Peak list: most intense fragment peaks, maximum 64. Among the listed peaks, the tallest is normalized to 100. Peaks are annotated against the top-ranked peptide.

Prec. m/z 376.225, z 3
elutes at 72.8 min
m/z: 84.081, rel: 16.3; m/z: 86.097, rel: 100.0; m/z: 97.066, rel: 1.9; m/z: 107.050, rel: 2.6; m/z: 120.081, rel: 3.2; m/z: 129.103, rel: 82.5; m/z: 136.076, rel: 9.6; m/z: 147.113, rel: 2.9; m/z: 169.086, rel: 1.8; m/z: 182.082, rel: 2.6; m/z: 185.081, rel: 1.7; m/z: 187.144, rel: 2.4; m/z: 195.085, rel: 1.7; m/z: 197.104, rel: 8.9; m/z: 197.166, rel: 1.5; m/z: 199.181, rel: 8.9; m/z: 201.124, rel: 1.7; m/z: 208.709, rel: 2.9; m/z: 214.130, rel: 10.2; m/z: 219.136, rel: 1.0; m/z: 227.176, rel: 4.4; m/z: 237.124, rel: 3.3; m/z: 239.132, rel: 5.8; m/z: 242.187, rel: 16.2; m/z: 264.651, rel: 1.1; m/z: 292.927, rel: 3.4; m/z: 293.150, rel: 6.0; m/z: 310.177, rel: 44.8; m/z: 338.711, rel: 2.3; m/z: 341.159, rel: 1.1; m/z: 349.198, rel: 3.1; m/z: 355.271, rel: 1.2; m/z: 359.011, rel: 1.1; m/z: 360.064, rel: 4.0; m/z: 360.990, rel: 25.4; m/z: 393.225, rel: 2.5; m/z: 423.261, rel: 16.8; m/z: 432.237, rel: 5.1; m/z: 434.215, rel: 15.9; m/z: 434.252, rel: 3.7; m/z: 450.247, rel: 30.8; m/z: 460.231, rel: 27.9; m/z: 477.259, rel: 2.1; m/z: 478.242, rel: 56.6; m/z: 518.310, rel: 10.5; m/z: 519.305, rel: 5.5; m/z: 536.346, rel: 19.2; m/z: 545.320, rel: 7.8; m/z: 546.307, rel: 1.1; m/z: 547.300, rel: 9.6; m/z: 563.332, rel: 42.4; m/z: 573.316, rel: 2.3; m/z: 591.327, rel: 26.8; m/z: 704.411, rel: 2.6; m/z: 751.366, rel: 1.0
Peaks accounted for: {"y1 +Y": 182.08, "y2 +K": 310.18, "y3 +I": 423.26, "y4 +L": 536.35, "b2 +GR": 214.13, "b4 +YT": 478.24, "b5 +I": 591.33, "b6 +L": 704.41, "y2-NH3": 293.15, "b2-NH3": 197.10, "b4-H2O": 460.23, "b5-H2O": 573.32, "a3": 349.20, "a4": 450.25, "a5": 563.33, "internal-IL-CO": 199.18, "internal-IL": 227.18, "internal-IK": 242.19, "internal-LIK": 355.27, "K-NH3 immonium": 84.08, "L/I immonium": 86.10, "Y immonium": 136.08}
Candidate sequences:
1. GRYTILIKY: 99%
Modified residues: none
Intensity explained: 68%
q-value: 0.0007
Protein match: Filamin-A (FLNA, P21333)
Residues: 1614-1622
Organism: Homo sapiens
Observed mass: 1125.653 Da
Order taken from the database: G1-R2, Y3-T4

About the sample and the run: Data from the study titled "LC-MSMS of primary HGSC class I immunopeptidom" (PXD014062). Material from Homo sapiens was analysed. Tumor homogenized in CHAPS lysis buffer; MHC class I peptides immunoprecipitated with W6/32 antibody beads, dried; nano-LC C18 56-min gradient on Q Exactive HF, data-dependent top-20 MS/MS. Sample details: material: ovarian tumor tissue; clinical group: high-grade serous ovarian carcinoma; extract: MHC class I immunoprecipitated peptides (W6/32). Protease: none. Instrument | Q Exactive HF.